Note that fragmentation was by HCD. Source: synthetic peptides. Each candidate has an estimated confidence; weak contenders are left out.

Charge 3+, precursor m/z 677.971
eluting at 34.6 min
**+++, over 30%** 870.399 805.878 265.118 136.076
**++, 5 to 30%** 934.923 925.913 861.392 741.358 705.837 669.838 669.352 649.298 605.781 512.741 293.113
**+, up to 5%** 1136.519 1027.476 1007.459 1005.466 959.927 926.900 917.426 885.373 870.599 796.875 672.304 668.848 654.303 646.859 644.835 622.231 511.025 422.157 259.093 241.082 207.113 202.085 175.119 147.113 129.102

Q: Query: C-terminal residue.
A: Arginine [R].

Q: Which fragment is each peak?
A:
175.12 y1
512.74 y8^2+
605.78 y9^2+
649.30 y10^2+
705.84 y11^2+
741.36 y12^2+
805.88 y13^2+
870.40 y14^2+
934.92 y15^2+
293.11 b2
422.16 b3
622.23 b5
796.88 y13-H2O^2+
861.39 y14-H2O^2+
925.91 y15-H2O^2+
265.12 a2
241.08 int EE-H2O
259.09 int EE
136.08 imm(Y)

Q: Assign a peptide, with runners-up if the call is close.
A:
1) YEEEALSWGQRNC[+57.0215]SFR	99%